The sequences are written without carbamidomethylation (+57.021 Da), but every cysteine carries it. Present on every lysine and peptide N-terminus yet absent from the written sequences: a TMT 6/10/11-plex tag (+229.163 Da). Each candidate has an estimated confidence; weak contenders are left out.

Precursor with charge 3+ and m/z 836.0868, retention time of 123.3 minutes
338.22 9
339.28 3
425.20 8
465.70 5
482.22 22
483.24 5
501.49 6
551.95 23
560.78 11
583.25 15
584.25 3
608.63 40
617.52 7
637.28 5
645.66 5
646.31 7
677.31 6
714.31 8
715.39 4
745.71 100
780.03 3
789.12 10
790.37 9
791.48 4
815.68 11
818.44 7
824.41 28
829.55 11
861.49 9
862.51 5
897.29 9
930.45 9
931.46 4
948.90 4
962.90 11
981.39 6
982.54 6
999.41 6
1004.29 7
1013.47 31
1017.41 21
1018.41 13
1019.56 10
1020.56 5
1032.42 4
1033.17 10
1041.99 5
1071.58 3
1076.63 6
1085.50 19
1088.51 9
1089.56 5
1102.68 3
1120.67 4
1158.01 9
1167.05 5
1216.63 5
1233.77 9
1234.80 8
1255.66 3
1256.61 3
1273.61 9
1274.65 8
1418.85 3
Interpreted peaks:
338.22	y2
425.20	y3
482.22	y4
583.25	y5
714.31	y6
930.45	y8
465.70	y8++
1017.41	y9
1088.51	y10
608.63	y11++
1273.61	y12
677.31	b4
790.37	b5
861.49	b6
1120.67	b9
560.78	b9++
1233.77	b10
1418.85	b12
745.71	b13++
789.12	b14++
897.29	b16++
962.90	b17++
1013.47	b18++
1085.50	b20++
999.41	y9-H2O
1102.68	b9-H2O
1158.01	b21-H2O++ or b21-NH3++
483.24	y4 iso1
584.25	y5 iso1
715.39	y6 iso1
791.48	b5 iso1
862.51	b6 iso1
1018.41	y9 iso1
1234.80	b10 iso1
1274.65	y12 iso1
Possible identities:
#1 VANYIASATLGQASTDMTGSYR (0.99)
Modifications: only the fixed ones
Formula: C104[13C]4H173N28[15N]O37S
Calculated mass: 2505.2372 Da
Explained intensity: 69%
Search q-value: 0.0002
Source protein: Dolichol-phosphate mannosyltransferase subunit 1 (PAPYR_4204, A0ABQ8UKS7)
Residues: 144-165
Species: Paratrimastix pyriformis
Neutral mass: 2505.239 Da
Residues the ladder does not order: V1-Y4, S7-T9, T15-D16, Y21-R22

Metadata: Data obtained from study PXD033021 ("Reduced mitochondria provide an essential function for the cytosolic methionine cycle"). Sample species: Paratrimastix pyriformis. Sample conditions: material: cells; tmt channels: differential centrifugation subcellular fractions (LOPIT). Proteolysis: trypsin. Instrument: Orbitrap Fusion (fragmentation by CID). The fragment scans are low resolution (about ±0.5 m/z).